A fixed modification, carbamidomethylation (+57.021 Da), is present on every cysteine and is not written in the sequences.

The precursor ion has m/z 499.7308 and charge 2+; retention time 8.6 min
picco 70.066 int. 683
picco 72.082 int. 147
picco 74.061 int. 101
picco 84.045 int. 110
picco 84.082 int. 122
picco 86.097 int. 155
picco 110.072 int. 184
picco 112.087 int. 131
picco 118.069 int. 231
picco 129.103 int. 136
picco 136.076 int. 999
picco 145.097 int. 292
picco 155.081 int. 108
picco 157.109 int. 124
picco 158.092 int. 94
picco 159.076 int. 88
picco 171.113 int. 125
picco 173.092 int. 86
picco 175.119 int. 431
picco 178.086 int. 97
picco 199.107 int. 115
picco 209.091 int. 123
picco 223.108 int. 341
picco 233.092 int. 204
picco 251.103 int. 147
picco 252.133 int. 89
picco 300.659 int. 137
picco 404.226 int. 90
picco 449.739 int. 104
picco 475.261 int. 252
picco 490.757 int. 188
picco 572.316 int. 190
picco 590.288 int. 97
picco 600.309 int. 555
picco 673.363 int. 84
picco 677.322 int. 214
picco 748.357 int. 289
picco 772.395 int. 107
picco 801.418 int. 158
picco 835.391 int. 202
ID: YSASDAGTAR
Est. probability: 0.99
Modifications: none; Mass error: +0.6 ppm; Backbone bonds with an ion: 7 of 9; Source protein: Uncharacterized protein (MXAN_2155, Q1DAE5); Location: 196-205; Protein's organism: Myxococcus xanthus; Neutral mass: 997.447 Da; Order not shown by the fragments: G7-A9
Fragment annotation:
picco 70.066 int. 683 <?>
picco 72.082 int. 147 <?>
picco 74.061 int. 101 <immonium T>
picco 84.045 int. 110 <?>
picco 84.082 int. 122 <?>
picco 86.097 int. 155 <?>
picco 110.072 int. 184 <?>
picco 112.087 int. 131 <immonium R-NH3>
picco 118.069 int. 231 <?>
picco 129.103 int. 136 <?>
picco 136.076 int. 999 <immonium Y>
picco 145.097 int. 292 <internal TA-CO>
picco 155.081 int. 108 <internal TA-H2O>
picco 157.109 int. 124 <y1-H2O>
picco 158.092 int. 94 <y1-NH3>
picco 159.076 int. 88 <internal SA>
picco 171.113 int. 125 <?>
picco 173.092 int. 86 <internal TA>
picco 175.119 int. 431 <y1>
picco 178.086 int. 97 <?>
picco 199.107 int. 115 <?>
picco 209.091 int. 123 <?>
picco 223.108 int. 341 <a2>
picco 233.092 int. 204 <b2-H2O>
picco 251.103 int. 147 <b2>
picco 252.133 int. 89 <?>
picco 300.659 int. 137 <?>
picco 404.226 int. 90 <y4>
picco 449.739 int. 104 <?>
picco 475.261 int. 252 <y5>
picco 490.757 int. 188 <?>
picco 572.316 int. 190 <?>
picco 590.288 int. 97 <y6>
picco 600.309 int. 555 <?>
picco 673.363 int. 84 <?>
picco 677.322 int. 214 <y7>
picco 748.357 int. 289 <y8>
picco 772.395 int. 107 <?>
picco 801.418 int. 158 <?>
picco 835.391 int. 202 <y9>

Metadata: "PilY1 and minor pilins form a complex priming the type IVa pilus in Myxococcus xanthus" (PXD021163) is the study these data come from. The sample is from Myxococcus xanthus DK 1622. Conditions of this sample: strain: DK1622 derivative. For digestion, trypsin was used. The mass spectrometer was Q Exactive.